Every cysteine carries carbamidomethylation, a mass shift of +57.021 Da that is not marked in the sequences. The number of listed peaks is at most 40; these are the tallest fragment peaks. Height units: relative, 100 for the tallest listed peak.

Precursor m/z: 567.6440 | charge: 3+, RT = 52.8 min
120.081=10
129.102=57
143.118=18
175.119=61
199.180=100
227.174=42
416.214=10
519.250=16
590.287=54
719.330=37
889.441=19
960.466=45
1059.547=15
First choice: LLADKTVAGLEANTER (prob. 0.99)
Calculated monoisotopic mass: 1699.9105 Da | Precursor error: -0.2 ppm | Bond coverage: 8 of 15 | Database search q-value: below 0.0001 | Neutral mass: 1699.910 Da | Order taken from the database: A3-T6, G9-L10, N13-E15
Marked peaks:
a2+ 199.180
y1+ 175.119
y5+ 590.287
y9+ 960.466
b2+ 227.174
y6+ 719.330
y8+ 889.441
y4+ 519.250
y10+ 1059.547
int ADKT 416.214

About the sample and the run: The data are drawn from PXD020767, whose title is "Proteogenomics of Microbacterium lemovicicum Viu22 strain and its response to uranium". Source organism: Microbacterium sp. LEw-1055. Sample details: strain: Viu22. Digestion protease: trypsin. Spectra from Q Exactive HF.